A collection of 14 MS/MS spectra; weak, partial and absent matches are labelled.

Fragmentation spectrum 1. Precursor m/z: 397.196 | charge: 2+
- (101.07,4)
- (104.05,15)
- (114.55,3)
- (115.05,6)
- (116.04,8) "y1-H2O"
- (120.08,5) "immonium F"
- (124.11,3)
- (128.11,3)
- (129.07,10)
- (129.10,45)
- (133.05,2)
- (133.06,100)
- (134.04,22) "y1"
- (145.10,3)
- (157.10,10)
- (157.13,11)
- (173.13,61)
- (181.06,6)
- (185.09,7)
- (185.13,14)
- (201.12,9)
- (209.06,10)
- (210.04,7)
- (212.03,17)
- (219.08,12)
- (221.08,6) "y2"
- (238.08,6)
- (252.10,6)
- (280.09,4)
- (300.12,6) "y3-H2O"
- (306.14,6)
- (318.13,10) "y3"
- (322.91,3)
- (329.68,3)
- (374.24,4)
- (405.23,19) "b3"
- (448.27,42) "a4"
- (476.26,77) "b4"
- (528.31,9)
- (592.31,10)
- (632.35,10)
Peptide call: RTFAPSN[+0.9840]
Conf.: 95%
Alternatives: none
Chemical formula: C34H52N10O12
Share of listed intensity explained: 32%
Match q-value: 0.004
Protein: ATP synthase subunit alpha (atpA, P37808)
Measured neutral mass: 792.377 Da

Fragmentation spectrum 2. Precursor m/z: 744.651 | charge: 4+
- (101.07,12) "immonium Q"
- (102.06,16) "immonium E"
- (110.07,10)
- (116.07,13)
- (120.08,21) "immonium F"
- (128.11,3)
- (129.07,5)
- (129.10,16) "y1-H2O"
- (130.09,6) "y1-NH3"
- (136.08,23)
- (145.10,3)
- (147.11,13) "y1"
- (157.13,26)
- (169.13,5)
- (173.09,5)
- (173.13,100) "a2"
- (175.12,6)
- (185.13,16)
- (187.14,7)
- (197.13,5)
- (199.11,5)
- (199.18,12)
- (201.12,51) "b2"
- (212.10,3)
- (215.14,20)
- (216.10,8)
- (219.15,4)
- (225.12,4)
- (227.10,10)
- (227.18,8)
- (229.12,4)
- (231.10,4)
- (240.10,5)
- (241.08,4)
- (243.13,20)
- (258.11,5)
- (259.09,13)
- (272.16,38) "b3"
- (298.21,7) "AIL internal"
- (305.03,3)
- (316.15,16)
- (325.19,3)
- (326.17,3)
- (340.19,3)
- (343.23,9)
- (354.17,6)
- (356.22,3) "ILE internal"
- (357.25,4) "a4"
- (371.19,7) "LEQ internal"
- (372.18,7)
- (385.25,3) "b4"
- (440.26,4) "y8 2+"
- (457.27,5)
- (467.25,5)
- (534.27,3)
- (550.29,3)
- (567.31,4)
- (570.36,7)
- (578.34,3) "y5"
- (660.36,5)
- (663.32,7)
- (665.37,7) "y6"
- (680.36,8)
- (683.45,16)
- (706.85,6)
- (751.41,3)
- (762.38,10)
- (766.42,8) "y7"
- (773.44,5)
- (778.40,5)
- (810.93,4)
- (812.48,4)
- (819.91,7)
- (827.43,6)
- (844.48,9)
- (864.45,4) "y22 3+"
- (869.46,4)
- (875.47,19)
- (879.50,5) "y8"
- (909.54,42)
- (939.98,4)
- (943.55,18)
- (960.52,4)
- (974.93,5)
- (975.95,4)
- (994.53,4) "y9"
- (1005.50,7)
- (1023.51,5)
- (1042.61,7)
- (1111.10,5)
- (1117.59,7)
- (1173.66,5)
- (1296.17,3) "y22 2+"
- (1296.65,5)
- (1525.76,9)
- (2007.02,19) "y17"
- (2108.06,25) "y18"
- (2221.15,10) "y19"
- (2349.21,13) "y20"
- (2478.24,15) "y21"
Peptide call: TVAILEQLTEEQLDREIDLTSAFGRK
Conf.: 90%
Alternatives: none
Chemical formula: C129H215N35O45
Share of listed intensity explained: 42%
Measured neutral mass: 2974.575 Da

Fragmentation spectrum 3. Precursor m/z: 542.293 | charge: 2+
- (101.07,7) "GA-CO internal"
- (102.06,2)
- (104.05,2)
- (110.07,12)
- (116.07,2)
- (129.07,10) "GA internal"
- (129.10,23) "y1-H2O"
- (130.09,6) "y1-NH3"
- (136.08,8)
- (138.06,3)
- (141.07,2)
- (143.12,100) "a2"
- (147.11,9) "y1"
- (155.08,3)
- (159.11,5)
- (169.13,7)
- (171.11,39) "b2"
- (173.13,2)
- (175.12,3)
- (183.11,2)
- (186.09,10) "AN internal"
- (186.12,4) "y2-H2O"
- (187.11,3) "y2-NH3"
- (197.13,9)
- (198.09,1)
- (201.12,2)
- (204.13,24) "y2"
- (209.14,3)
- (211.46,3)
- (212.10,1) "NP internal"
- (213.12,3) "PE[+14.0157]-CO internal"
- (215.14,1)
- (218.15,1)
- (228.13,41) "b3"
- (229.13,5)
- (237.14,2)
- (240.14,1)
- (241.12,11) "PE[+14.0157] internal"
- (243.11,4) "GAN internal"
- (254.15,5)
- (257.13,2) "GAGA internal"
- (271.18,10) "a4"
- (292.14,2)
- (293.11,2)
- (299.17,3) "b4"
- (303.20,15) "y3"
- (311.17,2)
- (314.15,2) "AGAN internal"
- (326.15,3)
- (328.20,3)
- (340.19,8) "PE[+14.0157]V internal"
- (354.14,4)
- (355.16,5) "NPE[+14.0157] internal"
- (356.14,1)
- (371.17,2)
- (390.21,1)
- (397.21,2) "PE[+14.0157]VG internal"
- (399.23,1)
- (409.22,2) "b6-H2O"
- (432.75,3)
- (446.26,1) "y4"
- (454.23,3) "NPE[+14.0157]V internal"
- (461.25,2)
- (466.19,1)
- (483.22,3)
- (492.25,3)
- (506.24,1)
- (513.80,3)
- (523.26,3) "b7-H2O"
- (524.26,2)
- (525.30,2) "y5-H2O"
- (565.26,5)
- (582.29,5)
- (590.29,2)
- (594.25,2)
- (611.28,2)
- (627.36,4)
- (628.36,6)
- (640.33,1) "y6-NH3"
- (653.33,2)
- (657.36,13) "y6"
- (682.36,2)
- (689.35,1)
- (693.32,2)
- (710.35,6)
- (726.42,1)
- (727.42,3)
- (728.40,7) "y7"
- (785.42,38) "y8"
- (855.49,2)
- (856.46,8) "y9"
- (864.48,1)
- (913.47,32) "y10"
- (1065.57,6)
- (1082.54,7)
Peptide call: GLGAGANPE[+14.0157]VGK
Conf.: 90%
Alternatives: none
Chemical formula: C46H78N14O16
Share of listed intensity explained: 71%
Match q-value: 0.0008
Protein: Cell division protein FtsZ (ftsZ, P17865)
Measured neutral mass: 1082.571 Da

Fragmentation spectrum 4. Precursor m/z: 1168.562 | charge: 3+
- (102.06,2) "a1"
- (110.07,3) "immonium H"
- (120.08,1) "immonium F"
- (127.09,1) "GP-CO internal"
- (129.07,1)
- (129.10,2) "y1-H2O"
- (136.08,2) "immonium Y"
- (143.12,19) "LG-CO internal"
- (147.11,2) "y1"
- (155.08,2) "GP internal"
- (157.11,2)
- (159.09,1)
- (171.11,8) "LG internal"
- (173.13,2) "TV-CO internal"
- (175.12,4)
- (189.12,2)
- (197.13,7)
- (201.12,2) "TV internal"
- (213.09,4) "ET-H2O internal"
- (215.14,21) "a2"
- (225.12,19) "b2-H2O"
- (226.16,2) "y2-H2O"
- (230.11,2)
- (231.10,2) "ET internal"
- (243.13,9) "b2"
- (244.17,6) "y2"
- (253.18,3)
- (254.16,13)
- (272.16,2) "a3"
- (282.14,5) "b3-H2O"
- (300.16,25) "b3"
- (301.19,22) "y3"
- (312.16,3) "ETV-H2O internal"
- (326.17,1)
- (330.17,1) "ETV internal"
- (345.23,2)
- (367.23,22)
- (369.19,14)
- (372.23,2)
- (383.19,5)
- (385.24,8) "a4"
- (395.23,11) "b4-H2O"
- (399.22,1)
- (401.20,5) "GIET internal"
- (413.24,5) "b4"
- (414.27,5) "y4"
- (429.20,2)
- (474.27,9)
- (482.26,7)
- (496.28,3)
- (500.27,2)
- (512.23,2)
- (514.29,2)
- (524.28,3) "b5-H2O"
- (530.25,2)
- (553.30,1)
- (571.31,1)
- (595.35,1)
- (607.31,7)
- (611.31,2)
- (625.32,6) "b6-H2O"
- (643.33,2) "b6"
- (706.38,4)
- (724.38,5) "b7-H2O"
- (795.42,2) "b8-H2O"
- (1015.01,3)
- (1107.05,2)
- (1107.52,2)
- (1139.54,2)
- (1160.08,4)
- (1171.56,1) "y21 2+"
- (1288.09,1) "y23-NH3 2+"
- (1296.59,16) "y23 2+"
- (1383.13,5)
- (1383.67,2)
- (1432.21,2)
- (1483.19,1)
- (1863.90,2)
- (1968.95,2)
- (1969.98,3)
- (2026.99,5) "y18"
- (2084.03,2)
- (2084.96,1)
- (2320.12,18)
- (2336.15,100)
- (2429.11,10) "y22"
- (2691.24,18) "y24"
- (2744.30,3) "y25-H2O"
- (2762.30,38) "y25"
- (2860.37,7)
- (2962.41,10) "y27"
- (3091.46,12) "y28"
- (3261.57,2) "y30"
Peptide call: ELGIETVAVYSEADKDALHVQ[-17.0265]MADEAFC[+71.0371]IGPK
Conf.: 30%
Alternatives: none
Measured neutral mass: 3502.664 Da

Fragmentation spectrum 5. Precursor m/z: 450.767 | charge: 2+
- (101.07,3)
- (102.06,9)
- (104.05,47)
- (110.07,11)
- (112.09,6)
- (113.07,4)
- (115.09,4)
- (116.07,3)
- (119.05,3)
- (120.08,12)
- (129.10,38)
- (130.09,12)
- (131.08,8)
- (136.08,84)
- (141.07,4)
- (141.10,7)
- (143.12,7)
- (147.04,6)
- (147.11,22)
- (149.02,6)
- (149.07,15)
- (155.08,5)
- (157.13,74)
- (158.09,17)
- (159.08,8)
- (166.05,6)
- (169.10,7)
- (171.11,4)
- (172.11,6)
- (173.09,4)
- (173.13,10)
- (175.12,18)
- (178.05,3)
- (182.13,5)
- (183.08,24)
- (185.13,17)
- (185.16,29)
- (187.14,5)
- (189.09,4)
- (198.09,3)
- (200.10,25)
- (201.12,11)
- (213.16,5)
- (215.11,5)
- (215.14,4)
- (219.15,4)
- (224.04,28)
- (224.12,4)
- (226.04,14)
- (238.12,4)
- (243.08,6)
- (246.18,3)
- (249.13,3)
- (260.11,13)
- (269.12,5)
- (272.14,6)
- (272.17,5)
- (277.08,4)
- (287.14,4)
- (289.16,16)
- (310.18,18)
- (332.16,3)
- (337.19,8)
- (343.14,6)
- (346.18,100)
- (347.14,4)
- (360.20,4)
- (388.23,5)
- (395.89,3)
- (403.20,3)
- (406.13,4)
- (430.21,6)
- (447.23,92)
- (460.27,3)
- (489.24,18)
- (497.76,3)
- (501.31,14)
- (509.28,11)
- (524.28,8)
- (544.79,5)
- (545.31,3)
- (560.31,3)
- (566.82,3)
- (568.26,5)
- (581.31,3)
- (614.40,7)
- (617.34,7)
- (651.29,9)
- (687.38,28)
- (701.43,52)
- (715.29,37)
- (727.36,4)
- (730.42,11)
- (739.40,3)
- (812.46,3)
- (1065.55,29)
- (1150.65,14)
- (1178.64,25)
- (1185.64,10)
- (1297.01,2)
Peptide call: not identified
Measured neutral mass: 899.519 Da

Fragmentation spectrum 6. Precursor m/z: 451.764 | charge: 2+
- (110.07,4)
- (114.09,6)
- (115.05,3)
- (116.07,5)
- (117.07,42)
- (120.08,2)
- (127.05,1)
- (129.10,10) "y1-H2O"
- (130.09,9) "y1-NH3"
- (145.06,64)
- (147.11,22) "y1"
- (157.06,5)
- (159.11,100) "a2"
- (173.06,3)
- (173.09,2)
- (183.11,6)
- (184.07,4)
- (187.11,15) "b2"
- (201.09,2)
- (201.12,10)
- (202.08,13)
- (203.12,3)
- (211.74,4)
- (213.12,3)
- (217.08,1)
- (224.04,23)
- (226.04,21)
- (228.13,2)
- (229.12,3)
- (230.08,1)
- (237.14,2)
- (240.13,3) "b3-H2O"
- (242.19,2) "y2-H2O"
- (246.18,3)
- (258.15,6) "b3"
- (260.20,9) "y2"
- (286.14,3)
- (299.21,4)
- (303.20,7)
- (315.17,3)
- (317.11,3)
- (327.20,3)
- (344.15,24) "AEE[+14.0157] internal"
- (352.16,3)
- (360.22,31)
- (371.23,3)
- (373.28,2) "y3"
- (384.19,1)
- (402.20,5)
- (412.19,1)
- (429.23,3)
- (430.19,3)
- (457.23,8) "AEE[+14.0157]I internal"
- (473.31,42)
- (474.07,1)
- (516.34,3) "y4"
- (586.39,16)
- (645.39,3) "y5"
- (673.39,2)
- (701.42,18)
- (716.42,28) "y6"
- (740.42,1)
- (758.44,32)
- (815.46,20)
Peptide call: SVAEE[+14.0157]IIK
Conf.: 85%
Alternatives: none
Chemical formula: C40H71N9O14
Share of listed intensity explained: 35%
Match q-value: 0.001
Protein: Elongation factor G (fusA, P80868)
Measured neutral mass: 901.513 Da

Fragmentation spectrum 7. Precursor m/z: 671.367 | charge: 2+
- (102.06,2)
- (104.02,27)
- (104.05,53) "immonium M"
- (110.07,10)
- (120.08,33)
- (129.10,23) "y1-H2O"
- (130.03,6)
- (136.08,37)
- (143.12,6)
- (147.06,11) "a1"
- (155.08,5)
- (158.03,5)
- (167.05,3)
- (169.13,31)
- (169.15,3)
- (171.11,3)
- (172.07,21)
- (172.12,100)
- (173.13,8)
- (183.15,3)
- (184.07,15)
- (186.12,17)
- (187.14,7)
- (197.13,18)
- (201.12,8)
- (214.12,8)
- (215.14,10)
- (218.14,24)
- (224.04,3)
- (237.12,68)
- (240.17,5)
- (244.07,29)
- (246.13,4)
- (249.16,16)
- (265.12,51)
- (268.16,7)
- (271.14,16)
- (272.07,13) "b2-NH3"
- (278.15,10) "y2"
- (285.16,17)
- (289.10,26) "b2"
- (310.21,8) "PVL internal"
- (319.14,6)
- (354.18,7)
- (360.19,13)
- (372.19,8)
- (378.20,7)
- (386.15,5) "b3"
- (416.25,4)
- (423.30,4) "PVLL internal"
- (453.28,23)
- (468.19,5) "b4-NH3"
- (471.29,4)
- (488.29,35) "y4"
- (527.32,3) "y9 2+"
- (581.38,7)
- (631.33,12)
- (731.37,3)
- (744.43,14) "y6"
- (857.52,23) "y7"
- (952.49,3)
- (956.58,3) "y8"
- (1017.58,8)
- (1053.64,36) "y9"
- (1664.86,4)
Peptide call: C[+71.0371]NPVLLE[+14.0157]PIMK
Conf.: 40%
Alternatives: none
Measured neutral mass: 1340.719 Da

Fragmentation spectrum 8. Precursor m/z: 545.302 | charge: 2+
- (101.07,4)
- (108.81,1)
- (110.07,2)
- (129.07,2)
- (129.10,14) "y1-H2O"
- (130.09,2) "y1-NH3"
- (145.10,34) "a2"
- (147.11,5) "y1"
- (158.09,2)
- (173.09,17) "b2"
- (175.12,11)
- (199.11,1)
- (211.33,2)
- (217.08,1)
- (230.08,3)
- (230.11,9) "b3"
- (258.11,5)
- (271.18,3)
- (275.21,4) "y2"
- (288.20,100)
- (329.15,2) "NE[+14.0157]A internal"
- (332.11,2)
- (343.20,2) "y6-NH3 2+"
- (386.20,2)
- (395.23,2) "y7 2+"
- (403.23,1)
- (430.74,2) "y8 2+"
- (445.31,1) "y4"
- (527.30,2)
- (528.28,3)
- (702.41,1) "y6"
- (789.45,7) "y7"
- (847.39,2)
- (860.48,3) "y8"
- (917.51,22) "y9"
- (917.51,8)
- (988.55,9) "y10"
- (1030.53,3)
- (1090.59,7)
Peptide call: TAGASNE[+14.0157]AVKK
Conf.: 85%
Alternatives: none
Chemical formula: C45H80N14O17
Share of listed intensity explained: 45%
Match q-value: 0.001
Protein: UDP-N-acetylmuramoylalanine--D-glutamate ligase (murD, Q03522)
Measured neutral mass: 1088.589 Da

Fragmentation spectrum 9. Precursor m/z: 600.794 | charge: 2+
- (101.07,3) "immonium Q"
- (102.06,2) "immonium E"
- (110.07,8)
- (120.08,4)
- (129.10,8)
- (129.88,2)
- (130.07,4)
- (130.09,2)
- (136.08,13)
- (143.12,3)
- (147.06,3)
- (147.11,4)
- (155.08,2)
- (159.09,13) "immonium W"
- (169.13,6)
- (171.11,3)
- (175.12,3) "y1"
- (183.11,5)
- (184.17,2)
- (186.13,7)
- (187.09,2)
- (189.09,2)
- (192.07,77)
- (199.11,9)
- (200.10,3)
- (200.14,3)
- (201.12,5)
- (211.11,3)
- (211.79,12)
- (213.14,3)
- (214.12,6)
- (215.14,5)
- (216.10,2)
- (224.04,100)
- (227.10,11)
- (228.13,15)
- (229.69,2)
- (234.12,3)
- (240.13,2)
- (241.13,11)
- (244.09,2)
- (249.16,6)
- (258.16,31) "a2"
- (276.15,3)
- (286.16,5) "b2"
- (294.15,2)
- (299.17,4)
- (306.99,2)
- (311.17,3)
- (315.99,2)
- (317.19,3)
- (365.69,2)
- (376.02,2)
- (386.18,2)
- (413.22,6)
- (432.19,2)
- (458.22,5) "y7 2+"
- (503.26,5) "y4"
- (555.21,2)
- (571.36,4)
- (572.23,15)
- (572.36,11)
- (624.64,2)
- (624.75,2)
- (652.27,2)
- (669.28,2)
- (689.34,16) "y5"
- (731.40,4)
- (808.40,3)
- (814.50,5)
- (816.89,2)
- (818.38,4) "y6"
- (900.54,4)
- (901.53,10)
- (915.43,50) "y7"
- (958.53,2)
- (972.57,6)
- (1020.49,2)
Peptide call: WVPEWGE[+14.0157]QR
Conf.: 80%
Alternatives: WVPEWGEQR[+14.0157] (5%)
The doubt is over which residue is modified.
Protein: Isoleucine--tRNA ligase (ileS, Q45477)
Measured neutral mass: 1199.573 Da

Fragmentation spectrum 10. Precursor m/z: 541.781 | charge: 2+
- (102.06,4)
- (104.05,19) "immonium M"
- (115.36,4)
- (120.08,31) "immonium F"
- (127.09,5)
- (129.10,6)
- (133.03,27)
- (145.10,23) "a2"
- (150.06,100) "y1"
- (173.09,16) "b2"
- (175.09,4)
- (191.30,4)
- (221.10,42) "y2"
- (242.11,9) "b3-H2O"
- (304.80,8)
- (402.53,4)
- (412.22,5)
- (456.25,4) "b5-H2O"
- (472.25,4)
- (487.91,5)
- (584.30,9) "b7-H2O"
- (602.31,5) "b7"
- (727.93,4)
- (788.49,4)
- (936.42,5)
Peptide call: TASITGAFLAM
Conf.: 85%
Alternatives: none
Chemical formula: C48H79N11O15S
Share of listed intensity explained: 73%
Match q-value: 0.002
Protein: Ribonuclease PH (rph, P28619)
Measured neutral mass: 1081.547 Da

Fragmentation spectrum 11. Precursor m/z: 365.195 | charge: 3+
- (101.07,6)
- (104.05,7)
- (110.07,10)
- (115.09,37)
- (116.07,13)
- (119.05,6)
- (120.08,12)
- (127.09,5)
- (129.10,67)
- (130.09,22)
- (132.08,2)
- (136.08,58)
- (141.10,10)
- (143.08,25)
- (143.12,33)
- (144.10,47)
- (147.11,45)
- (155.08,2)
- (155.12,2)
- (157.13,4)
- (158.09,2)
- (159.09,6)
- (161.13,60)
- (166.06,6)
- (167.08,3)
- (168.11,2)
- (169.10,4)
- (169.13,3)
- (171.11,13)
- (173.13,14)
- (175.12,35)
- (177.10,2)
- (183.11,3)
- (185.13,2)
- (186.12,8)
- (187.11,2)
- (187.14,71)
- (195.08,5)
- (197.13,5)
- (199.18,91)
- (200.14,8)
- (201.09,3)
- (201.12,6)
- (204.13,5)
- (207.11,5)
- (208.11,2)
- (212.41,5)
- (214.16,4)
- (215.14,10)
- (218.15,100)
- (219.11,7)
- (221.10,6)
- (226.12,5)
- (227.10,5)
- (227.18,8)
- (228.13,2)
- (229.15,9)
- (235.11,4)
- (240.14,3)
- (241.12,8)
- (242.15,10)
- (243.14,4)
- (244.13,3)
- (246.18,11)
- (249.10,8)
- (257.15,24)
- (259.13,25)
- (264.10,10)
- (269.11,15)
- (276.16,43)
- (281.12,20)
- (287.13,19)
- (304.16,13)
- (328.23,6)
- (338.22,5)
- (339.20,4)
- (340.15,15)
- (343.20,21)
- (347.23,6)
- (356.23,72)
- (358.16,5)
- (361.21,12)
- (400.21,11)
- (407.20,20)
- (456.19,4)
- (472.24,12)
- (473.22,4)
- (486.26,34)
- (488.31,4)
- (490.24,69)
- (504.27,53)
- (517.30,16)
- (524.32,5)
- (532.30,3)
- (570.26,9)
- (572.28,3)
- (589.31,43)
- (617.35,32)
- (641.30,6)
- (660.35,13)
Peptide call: no reliable match
Measured neutral mass: 1092.563 Da

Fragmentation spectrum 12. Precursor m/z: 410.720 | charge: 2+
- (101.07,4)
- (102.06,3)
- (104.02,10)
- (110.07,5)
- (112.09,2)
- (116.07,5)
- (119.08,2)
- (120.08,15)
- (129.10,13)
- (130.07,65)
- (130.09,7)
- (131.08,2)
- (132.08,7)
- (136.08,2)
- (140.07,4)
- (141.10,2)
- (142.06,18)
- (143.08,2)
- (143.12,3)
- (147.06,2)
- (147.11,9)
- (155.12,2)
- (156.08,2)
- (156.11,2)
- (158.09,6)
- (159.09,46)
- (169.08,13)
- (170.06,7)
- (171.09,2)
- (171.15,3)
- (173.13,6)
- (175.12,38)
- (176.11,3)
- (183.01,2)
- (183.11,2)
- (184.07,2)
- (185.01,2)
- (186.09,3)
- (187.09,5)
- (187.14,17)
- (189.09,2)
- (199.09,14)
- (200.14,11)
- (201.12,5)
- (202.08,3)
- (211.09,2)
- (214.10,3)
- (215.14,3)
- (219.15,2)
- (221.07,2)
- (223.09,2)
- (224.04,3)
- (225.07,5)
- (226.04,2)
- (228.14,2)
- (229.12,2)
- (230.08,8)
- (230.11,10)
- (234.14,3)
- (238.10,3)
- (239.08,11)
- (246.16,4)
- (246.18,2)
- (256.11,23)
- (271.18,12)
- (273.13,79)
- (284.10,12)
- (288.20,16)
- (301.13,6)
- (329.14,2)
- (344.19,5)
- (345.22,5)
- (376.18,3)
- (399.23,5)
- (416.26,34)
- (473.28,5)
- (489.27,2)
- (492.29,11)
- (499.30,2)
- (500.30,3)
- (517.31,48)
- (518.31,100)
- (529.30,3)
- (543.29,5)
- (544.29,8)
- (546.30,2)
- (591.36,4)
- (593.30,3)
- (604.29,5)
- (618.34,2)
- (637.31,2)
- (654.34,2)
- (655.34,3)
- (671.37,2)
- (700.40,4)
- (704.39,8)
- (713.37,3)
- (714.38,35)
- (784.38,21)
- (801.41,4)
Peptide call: unassigned
Measured neutral mass: 819.425 Da

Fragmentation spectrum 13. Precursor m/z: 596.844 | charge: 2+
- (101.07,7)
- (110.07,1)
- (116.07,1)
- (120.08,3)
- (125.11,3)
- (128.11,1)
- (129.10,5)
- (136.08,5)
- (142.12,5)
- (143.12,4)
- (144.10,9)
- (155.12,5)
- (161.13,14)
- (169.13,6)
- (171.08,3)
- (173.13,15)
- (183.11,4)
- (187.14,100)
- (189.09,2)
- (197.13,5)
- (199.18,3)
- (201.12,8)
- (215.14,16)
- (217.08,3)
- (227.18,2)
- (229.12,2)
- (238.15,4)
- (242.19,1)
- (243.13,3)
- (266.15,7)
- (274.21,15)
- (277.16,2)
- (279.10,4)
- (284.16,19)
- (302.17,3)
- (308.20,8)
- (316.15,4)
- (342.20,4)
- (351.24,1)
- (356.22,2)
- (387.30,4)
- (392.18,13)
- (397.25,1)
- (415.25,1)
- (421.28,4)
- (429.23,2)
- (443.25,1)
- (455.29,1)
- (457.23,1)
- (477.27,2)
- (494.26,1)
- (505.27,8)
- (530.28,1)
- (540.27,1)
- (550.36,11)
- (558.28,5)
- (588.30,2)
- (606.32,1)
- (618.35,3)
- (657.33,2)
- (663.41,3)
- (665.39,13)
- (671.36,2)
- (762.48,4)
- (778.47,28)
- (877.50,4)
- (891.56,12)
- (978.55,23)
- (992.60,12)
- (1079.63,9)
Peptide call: unidentified
Measured neutral mass: 1191.673 Da

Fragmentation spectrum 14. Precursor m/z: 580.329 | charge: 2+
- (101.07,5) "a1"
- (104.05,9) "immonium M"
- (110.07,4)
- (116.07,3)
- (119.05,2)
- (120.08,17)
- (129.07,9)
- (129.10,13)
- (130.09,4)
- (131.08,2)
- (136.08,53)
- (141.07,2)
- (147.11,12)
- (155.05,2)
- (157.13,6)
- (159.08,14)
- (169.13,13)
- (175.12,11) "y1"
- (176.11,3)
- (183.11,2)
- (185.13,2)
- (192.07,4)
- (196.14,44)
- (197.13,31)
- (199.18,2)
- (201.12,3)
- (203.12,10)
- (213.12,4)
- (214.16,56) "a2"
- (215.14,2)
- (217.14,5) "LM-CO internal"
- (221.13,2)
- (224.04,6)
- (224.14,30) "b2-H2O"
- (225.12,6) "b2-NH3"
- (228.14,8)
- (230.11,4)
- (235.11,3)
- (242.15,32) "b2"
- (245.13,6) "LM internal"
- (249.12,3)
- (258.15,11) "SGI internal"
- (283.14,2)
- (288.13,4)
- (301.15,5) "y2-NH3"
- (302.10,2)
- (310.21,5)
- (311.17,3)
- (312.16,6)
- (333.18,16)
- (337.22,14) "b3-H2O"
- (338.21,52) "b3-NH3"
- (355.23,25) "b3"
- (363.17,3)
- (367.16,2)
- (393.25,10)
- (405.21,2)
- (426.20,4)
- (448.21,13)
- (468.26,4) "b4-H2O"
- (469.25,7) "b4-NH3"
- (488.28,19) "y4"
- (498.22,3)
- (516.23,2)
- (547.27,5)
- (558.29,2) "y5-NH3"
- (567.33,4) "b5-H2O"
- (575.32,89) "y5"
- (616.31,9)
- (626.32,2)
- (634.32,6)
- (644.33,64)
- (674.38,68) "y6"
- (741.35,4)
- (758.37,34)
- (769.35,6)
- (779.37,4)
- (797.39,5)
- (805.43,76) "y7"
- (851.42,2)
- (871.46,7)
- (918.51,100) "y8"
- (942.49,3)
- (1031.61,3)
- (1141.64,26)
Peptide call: QLLMVSGIE[+14.0157]R
Conf.: 90%
Alternatives: none
Chemical formula: C50H90N14O15S
Share of listed intensity explained: 54%
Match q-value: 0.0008
Protein: Aspartate--tRNA(Asp/Asn) ligase (aspS, O32038)
Measured neutral mass: 1158.643 Da

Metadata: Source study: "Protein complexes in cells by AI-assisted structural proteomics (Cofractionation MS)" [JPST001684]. Sample source (organism): Bacillus subtilis subsp. subtilis str. 168. The proteins underwent trypsin digestion. The data come from Q Exactive.